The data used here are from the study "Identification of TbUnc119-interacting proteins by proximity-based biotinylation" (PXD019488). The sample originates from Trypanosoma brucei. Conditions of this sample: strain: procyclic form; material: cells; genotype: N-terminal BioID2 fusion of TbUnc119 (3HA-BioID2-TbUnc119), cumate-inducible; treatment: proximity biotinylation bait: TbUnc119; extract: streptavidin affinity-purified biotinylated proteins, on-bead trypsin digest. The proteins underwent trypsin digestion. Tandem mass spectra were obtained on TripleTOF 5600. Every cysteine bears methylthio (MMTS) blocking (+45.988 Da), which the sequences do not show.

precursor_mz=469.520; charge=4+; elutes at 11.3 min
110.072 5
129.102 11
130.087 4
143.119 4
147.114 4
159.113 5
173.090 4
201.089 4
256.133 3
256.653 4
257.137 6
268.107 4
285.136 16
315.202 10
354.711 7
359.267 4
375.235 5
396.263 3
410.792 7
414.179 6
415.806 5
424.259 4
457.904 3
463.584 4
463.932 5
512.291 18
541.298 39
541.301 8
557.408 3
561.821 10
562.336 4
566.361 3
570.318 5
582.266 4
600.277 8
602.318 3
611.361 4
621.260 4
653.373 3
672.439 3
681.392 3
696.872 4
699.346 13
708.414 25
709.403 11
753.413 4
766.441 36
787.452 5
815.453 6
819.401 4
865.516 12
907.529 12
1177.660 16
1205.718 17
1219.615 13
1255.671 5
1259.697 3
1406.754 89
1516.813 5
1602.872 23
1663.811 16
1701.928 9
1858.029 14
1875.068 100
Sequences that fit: {"KLQAEKPGVHDDVVLVK": "90%"}
PTMs: none
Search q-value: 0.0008
Protein's organism: Trypanosoma brucei
Neutral mass: 1874.051 Da
Order not shown by the fragments: K1-Q3, A4-E5, P7-G8, V9-H10
Fragment matches:
110.072 5 imm. H
129.102 11 y1-18
130.087 4 y1-17
143.119 4 unknown
147.114 4 y1
159.113 5 unknown
173.090 4 unknown
201.089 4 unknown
256.133 3 unknown
256.653 4 unknown
257.137 6 unknown
268.107 4 unknown
285.136 16 unknown
315.202 10 unknown
354.711 7 unknown
359.267 4 y3
375.235 5 unknown
396.263 3 unknown
410.792 7 unknown
414.179 6 unknown
415.806 5 unknown
424.259 4 b4-17
457.904 3 unknown
463.584 4 unknown
463.932 5 unknown
512.291 18 y9^2
541.298 39 unknown
541.301 8 unknown
557.408 3 y5
561.821 10 unknown
562.336 4 unknown
566.361 3 unknown
570.318 5 b5
582.266 4 unknown
600.277 8 unknown
602.318 3 b11^2
611.361 4 unknown
621.260 4 unknown
653.373 3 y12^2
672.439 3 y6
681.392 3 b6-17
696.872 4 unknown
699.346 13 unknown
708.414 25 unknown
709.403 11 unknown
753.413 4 y14^2
766.441 36 unknown
787.452 5 y7
815.453 6 b15^2
819.401 4 unknown
865.516 12 unknown
907.529 12 unknown
1177.660 16 y11
1205.718 17 unknown
1219.615 13 unknown
1255.671 5 unknown
1259.697 3 unknown
1406.754 89 unknown
1516.813 5 b14
1602.872 23 unknown
1663.811 16 unknown
1701.928 9 unknown
1858.029 14 unknown
1875.068 100 precursor